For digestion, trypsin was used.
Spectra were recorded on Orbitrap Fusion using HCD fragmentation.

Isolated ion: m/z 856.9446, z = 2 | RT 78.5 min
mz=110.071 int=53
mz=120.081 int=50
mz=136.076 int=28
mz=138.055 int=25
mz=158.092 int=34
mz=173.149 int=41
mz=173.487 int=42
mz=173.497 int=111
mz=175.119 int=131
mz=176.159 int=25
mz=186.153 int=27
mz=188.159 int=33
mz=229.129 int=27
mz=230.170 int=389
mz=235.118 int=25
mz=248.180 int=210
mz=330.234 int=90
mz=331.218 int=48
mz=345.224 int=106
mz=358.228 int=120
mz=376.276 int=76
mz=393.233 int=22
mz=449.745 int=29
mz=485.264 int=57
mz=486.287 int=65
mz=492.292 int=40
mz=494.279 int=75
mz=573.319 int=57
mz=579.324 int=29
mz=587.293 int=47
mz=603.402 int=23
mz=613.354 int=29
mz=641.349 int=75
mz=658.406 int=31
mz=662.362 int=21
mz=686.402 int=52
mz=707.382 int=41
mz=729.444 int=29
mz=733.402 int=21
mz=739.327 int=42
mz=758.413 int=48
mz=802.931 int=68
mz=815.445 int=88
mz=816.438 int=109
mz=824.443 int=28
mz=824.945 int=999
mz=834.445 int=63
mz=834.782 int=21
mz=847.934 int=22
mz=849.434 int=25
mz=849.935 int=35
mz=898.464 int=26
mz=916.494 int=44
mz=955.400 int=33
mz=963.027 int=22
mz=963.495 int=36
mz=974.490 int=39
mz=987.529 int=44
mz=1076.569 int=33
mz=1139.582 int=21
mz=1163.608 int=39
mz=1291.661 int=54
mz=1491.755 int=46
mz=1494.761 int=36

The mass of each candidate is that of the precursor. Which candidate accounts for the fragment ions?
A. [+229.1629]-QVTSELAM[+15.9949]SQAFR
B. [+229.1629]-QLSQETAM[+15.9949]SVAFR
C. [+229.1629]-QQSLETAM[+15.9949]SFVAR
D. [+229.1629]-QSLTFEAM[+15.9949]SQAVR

Candidate C: [+229.1629]-QQSLETAM[+15.9949]SFVAR. The matched b and y ions number 2 for A, 8 for B, 11 for C and 3 for D.

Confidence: confident, 99%
Matched peaks: 824.945 [precursor-CH4SO²⁺] | 230.170 [cleaved tag] | 175.119 [y1] | 358.228 [b1] | 345.224 [y3] | 330.234 [a1] | 815.445 [b5] | 486.287 [b2] | 834.445 [y8-CH4SO] | 573.319 [b3] | 1291.661 [y12-CH4SO] | 686.402 [b4] | 120.081 [F immonium] | 987.529 [b7] | 916.494 [b6] | 492.292 [y4] | 1163.608 [y11-CH4SO] | 158.092 [y1-NH3] | 1076.569 [y10-CH4SO] | 658.406 [a4] | 579.324 [y5] | 229.129 [y2-NH3] | 847.934 [precursor-H2O²⁺] | 662.362 [y6-CH4SO] | 733.402 [y7-CH4SO]